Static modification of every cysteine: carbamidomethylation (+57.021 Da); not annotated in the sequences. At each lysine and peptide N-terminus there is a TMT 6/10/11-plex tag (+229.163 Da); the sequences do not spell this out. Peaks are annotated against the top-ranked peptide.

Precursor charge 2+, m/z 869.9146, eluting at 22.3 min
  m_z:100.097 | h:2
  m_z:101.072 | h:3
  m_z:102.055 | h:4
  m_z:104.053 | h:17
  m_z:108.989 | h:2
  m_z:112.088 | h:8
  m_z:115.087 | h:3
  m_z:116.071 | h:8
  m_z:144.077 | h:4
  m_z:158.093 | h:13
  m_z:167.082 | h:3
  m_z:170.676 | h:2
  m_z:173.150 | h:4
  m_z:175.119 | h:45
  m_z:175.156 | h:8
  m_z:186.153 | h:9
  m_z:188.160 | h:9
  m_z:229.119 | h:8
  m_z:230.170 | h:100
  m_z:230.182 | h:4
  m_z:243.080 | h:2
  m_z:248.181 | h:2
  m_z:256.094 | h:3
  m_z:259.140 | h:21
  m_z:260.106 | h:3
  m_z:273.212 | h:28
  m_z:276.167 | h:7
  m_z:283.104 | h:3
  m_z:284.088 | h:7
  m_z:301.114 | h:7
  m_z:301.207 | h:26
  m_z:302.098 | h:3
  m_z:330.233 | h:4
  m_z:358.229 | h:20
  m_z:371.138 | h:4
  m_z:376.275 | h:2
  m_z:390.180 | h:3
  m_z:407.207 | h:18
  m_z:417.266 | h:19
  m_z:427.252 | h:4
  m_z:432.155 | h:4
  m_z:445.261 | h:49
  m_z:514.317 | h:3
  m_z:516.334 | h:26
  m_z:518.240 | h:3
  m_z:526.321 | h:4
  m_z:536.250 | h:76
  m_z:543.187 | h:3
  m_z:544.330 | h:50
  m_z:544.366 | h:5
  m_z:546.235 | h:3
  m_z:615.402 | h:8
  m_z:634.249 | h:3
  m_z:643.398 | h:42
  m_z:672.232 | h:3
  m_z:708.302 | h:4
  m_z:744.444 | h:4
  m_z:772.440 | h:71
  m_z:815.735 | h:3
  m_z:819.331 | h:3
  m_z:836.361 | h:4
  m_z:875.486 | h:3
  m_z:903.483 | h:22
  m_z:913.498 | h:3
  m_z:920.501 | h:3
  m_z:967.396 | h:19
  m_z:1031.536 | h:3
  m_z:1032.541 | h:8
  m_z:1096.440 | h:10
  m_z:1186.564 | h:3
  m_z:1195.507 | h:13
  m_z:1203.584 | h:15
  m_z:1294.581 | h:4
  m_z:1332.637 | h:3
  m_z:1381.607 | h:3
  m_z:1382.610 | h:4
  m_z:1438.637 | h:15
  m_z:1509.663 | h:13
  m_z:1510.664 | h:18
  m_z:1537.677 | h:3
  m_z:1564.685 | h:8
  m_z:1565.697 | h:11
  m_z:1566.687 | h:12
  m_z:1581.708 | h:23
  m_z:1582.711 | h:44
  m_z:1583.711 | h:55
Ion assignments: 175.119 y1, 276.167 y2, 407.207 y3, 536.250 y4, 708.302 y6, 836.361 y7, 967.396 y8, 1096.440 y9, 1195.507 y10, 1294.581 y11, 1381.607 y12, 1438.637 y13, 301.207 b1, 358.229 b2, 445.261 b3, 544.330 b4, 643.398 b5, 772.440 b6, 903.483 b7, 1031.536 b8, 1203.584 b10, 1332.637 b11, 158.093 y1-NH3, 259.140 y2-NH3, 390.180 y3-NH3, 518.240 y4-H2O, 634.249 y5-NH3, 819.331 y7-NH3, 427.252 b3-H2O, 526.321 b4-H2O, 1186.564 b10-NH3, 273.212 a1, 330.233 a2, 417.266 a3, 516.334 a4, 615.402 a5, 744.444 a6, 875.486 a7, 229.119 int(VE), 260.106 int(MQ), 284.088 int(GDE-H2O), 301.114 int(QGD), 302.098 int(GDE), 432.155 int(MQGD), 101.072 Imm-Q, 102.055 Imm-E, 104.053 Imm-M, 112.088 Imm-R-NH3, 230.170 cleaved tag, 1382.610 y12 13C
Possible sequences:
* AGSVVEMQGDEMTR (almost certain)
Chemical formula: C67[13C]4H120N19[15N]O26S2
Mass error: -4.7 ppm
Share of listed intensity explained: 74%
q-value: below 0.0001
Source protein: Isocitrate dehydrogenase [NADP] (idh1, Q802Y2)
Order taken from the database: G9-D10

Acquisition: Biological source: Danio rerio. Sample conditions: material: testis; time: 21 days exposure. Protease used: trypsin. Spectra were acquired on Q Exactive.